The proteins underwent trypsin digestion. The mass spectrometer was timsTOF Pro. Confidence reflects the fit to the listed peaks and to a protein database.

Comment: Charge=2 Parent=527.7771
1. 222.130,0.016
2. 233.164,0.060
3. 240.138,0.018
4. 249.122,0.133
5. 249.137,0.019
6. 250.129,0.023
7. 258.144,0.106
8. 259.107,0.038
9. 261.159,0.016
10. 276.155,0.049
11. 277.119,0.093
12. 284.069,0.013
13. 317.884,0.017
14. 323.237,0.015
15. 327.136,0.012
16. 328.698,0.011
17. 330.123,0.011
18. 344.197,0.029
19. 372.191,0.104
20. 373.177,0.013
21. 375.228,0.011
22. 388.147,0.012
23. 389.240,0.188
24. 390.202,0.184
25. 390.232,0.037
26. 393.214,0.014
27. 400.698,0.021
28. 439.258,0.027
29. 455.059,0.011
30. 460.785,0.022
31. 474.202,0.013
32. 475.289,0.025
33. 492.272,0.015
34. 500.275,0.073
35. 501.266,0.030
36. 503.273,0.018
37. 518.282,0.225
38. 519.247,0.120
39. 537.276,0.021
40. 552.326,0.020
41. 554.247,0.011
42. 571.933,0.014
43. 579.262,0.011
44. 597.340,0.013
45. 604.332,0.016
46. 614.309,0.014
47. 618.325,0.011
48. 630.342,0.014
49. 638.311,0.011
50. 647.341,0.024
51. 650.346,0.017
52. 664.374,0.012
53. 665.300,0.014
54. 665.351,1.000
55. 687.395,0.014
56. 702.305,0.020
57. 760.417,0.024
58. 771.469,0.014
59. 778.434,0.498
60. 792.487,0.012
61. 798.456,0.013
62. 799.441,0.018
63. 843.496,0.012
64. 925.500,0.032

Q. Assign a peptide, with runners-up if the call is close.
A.
  EFIFEIEK: near certain

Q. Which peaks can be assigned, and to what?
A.
y2: 276.155
y3: 389.240
y4: 518.282
y5: 665.351
y6: 778.434
y7: 925.500
b2: 277.119
b3: 390.202
b4: 537.276
y2-H2O: 258.144
y4-H2O: 500.275
y5-H2O: 647.341
y6-H2O: 760.417
b2-H2O: 259.107
b3-H2O: 372.191
a2: 249.122
int(FI-CO): 233.164
int(FI): 261.159
int(FEIE): 519.247

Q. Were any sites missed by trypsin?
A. None were missed.

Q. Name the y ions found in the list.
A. y2, y3, y4, y5, y6 and y7.